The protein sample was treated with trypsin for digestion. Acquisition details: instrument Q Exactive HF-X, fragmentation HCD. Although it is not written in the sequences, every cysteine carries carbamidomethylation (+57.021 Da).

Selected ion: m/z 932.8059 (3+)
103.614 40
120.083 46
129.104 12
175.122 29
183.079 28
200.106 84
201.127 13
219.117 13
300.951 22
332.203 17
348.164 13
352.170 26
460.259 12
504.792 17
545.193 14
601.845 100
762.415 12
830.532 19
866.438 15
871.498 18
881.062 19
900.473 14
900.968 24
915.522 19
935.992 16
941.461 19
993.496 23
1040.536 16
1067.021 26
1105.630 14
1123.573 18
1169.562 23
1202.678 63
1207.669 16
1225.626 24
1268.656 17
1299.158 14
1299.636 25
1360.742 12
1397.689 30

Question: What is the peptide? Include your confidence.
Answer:
#1 AQFGFLM[Oxidation]DAFEYGTPPHGGIALGLDR: 0.90

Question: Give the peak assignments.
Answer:
120.083  imm. F
175.122  y1
183.079  b2-NH3
200.106  b2
219.117  int AF
348.164  int AFE
352.170  int FGF
460.259  y4
504.792  y10++
601.845  y12++
762.415  y15++
866.438  y24+++
900.473  y17++
900.968  y17++ M+1
935.992  y18++
993.496  y19++
1067.021  y20++
1105.630  y11
1123.573  y21++
1202.678  y12
1225.626  y23++
1299.158  y24++
1360.742  y14